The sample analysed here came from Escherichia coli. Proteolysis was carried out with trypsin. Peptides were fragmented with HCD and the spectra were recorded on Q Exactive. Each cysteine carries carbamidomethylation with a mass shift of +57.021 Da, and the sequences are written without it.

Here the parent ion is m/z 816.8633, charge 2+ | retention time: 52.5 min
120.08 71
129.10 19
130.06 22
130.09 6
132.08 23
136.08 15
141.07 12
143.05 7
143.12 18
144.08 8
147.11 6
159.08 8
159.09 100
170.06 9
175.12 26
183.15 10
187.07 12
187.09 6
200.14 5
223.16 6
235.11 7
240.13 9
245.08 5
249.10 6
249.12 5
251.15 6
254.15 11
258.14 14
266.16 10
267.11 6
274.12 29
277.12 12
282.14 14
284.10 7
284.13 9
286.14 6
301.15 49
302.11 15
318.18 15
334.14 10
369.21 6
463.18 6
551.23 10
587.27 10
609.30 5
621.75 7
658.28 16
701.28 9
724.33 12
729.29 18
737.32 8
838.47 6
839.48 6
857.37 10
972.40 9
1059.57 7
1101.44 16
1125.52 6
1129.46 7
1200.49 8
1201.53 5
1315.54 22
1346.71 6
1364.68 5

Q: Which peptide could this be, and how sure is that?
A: ADFEEHKDEVDWL [0.99]

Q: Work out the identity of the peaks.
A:
- imm. F, 120.08
- a2, 159.08
- imm. W, 159.09
- b2, 187.07
- y2, 318.18
- b3, 334.14
- b4, 463.18
- b11 2+, 658.28
- b6, 729.29
- b7, 857.37
- b8, 972.40
- b9, 1101.44
- b11, 1315.54